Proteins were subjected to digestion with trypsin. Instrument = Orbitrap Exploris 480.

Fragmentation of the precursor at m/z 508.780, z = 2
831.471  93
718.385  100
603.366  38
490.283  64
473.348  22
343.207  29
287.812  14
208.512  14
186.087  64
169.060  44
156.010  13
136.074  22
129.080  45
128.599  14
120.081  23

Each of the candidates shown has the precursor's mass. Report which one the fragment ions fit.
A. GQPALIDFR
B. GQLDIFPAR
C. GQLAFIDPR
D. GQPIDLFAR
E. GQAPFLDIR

The answer is B. A count of matched b and y ions gives 2 for A, 6 for B, 3 for C, 2 for D and 2 for E.

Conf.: secure
Interpreted peaks:
mz,ion
718.39,y6
831.47,y7
490.28,y4
186.09,b2
169.06,b2-NH3
603.37,y5
343.21,y3
120.08,F immonium